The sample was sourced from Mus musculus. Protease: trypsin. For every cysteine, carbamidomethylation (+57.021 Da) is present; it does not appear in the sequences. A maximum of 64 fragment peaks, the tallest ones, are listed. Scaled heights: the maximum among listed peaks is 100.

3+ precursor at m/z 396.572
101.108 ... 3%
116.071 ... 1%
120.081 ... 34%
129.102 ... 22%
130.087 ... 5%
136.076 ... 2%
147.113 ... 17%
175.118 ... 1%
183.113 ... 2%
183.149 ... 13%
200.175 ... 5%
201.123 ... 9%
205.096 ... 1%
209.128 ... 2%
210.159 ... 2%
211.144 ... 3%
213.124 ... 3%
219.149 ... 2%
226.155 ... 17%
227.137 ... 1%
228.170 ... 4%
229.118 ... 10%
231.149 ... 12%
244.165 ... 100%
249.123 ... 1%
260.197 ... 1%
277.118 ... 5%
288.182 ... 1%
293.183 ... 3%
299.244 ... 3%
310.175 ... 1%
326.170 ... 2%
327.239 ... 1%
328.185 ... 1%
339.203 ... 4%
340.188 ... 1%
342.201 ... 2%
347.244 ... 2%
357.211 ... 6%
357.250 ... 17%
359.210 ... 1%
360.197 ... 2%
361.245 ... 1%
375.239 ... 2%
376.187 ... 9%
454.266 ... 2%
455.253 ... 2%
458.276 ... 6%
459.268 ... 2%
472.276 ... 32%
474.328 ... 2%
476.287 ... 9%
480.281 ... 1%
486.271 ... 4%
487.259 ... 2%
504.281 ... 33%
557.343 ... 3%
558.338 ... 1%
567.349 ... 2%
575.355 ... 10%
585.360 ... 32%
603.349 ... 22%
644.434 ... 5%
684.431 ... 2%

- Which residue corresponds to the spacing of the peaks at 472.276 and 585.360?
  Delta = 113.084; match: leucine or isoleucine (L/I) (residue mass 113.084).

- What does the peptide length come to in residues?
  Residues: 10.

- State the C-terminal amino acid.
  It is lysine (K).

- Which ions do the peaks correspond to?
  y1 +K	147.113
y2 +P	244.165
y3 +L	357.250
y4 +D	472.276
y5 +L	585.360
y5++	293.183
y6 +V	684.431
b2 +KV	228.170
b3 +E	357.211
b4 +F	504.281
b5 +V	603.349
y1-H2O	129.102
y1-NH3	130.087
y2-H2O	226.155
y2-NH3	227.137
y4-H2O	454.266
y4-NH3	455.253
y5-H2O	567.349
b2-H2O	210.159
b2-NH3	211.144
b3-H2O	339.203
b3-NH3	340.188
b4-H2O	486.271
b4-NH3	487.259
a1	101.108
a2	200.175
a4	476.287
a5	575.355
internal VE-CO	201.123
internal VE	229.118
internal EF-CO	249.123
internal EF	277.118
internal DLP	326.170
internal VLD	328.185
internal LDL	342.201
internal VEF	376.187
immonium F	120.081

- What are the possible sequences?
  KVEFVLDLPK
Posterior probability: 0.99

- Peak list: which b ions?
  b2, b3, b4 and b5.

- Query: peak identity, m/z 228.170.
  m/z 228.170: b2, the first 2 residues (KV), charge 1+.